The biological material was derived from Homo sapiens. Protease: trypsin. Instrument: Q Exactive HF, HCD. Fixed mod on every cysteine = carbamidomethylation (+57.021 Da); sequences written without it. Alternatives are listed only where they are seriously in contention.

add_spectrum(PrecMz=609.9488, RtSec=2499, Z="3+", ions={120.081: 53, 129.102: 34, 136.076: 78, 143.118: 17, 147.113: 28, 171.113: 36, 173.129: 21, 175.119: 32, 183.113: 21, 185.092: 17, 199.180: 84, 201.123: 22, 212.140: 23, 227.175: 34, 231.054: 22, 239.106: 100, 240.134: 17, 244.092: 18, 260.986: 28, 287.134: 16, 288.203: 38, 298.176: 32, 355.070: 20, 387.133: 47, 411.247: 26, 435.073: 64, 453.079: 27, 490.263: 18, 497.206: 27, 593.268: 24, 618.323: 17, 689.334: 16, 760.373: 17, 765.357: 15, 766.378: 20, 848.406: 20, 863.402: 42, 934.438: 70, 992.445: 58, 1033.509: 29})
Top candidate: IGEGAYGM[Oxidation]VSSAYDHVR (prob. 90%)
Molecular formula: C78H118N22O27S
Intensity explained: 26%
Bonds covered: 7 of 16
Protein's organism: Homo sapiens
Specificity: one end was not made by the enzyme
Residues whose order the peaks leave open: I1-G2, E3-M8, Y13-D14, H15-V16
Explained peaks:
Imm-Y 136.08
a2+ 143.12
b2+ 171.11
y1+ 175.12
internal-GEG 244.09
y3+ 411.25
y5+ 689.33
y6+ 760.37
y8+ 934.44
y9+ 1033.51